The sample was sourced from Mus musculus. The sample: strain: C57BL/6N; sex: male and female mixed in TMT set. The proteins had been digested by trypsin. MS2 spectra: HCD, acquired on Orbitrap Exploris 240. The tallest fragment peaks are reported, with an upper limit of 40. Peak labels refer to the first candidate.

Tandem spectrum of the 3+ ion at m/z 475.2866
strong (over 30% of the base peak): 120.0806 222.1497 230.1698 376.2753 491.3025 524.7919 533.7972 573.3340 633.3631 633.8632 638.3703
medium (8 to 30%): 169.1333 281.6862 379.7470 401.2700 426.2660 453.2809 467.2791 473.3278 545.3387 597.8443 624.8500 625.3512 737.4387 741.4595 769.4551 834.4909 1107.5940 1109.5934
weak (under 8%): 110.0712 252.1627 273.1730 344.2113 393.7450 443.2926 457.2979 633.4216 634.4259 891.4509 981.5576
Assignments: 573.3340 b(3)-NH3, 638.3703 y(3), 120.0806 imm(F), 376.2753 y(1), 230.1698 whole tag, 222.1497 b(2)^2+, 491.3025 y(2), 524.7919 b(7)^2+, 426.2660 b(2)-NH3, 769.4551 b(5)-NH3, 834.4909 y(5), 737.4387 y(4), 467.2791 b(6)^2+, 393.7450 b(5)^2+, 981.5576 y(6), 344.2113 b(4)^2+, 443.2926 b(2)
Match: (tmt)-GRFPVFDK(tmt) (high)
Molecular formula: C62[13C]8H108N14[15N]2O15; Precursor mass error: -0.7 ppm; Explained intensity: 59%; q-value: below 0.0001; Protein's organism: Mus musculus